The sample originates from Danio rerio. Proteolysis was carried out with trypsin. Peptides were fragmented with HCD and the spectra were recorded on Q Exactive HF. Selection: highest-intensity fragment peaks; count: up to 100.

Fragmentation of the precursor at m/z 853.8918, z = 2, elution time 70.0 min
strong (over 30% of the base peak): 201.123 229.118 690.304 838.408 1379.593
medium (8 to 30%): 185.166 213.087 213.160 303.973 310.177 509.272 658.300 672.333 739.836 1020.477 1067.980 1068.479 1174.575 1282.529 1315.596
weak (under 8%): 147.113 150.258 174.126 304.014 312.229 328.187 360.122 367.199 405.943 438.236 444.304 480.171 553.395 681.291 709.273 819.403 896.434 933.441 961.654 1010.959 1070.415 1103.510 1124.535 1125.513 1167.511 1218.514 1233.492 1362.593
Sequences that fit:
1. DLVPDM(+15.99)SNFYAQYK	0.99
Precursor mass error: +1.9 ppm
Organism: Danio rerio
Precursor neutral mass: 1705.769 Da
Peak annotations:
y1 147.11
y2 310.18
y3 438.24
y4 509.27
y5 672.33
y6 819.40
y7 933.44
y8 1020.48
y9 1167.51
y10 1282.53
y11 1379.59
y11^2 690.30
y12^2 739.84
b2 229.12
b3 328.19
y9-CH4SO 1103.51
y11-CH4SO 1315.60
y11-CH4SO^2 658.30
y11-H2O^2 681.29
a2 201.12
internal LV-CO 185.17
internal PD 213.09
internal LV 213.16
internal PDM(+15.99) 360.12